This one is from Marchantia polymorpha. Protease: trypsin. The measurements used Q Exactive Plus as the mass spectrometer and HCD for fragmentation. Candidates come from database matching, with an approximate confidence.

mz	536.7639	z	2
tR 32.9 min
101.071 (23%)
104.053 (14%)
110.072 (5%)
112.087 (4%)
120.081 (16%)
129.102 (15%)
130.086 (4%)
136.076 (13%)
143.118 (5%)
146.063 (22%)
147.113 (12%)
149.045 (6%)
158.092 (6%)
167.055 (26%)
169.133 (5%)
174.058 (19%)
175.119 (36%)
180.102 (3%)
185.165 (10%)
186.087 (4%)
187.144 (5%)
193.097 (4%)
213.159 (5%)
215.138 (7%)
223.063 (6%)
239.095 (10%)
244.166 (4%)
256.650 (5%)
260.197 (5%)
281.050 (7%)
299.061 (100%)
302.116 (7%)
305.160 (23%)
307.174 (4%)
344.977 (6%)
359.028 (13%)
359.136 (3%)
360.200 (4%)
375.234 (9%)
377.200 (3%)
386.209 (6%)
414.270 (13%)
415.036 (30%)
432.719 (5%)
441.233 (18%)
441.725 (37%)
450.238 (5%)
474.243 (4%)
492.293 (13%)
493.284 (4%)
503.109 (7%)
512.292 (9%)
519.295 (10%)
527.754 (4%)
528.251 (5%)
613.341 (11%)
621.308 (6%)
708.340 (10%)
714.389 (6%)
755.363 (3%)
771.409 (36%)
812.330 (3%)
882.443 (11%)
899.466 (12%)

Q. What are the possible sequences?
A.
* (ac)-MQGTTHSLR (prob. 0.99)

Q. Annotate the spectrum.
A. 175.119 (y1 +R) | 375.234 (y3 +SL) | 512.292 (y4 +H) | 256.650 (y4++) | 613.341 (y5 +T) | 307.174 (y5++) | 714.389 (y6 +T) | 771.409 (y7 +G) | 386.209 (y7++) | 899.466 (y8 +Q) | 450.238 (y8++) | 174.058 (b1 +(ac)-M) | 302.116 (b2 +Q) | 359.136 (b3 +G) | 158.092 (y1-NH3) | 377.200 (y7-H2O++) | 882.443 (y8-NH3) | 441.233 (y8-H2O++) | 441.725 (y8-NH3++) | 146.063 (a1) | 527.754 (precursor-H2O++) | 528.251 (precursor-NH3++) | 101.071 (immonium Q) | 104.053 (immonium M) | 110.072 (immonium H) | 112.087 (immonium R-NH3)
Likely interfering peptide: GSGYSFNGAGR/2 at m/z 536.74, with 360.200 (y4) | 474.243 (y5) | 621.308 (y6) | 708.340 (y7)